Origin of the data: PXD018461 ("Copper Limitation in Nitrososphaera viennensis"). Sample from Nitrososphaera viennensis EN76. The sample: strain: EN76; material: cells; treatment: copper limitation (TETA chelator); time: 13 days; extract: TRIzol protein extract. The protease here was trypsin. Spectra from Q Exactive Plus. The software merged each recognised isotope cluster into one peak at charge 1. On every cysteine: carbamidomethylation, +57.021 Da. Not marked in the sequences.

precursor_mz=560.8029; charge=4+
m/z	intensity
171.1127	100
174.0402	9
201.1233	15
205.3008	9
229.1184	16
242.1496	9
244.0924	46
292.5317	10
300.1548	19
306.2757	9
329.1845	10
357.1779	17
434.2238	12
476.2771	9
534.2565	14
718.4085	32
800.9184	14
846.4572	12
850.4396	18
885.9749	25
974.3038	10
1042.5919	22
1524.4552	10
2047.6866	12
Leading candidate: LGADIAVNSGKGDPVQGVKDATK (0.90)
Modifications: none
Formula: C95H162N28O34
Calculated monoisotopic mass: 2239.1808 Da
Mass error: +0.7 ppm
Intensity explained: 80%
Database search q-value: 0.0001
Source protein: NAD-dependent alcohol dehydrogenase (adh2, A0A060HK42)
Protein positions: 221-243
Precursor neutral mass: 2239.182 Da
Fragment matches:
* 171.1127 = b2
* 201.1233 = internal-DI-CO
* 229.1184 = internal-DI
* 242.1496 = b3
* 244.0924 = internal-GAD
* 300.1548 = internal-ADI
* 329.1845 = a4
* 357.1779 = b4
* 434.2238 = y4
* 718.4085 = y7
* 800.9184 = y16 2+
* 846.4572 = y8
* 850.4396 = y17 2+
* 885.9749 = y18 2+
* 1042.5919 = y10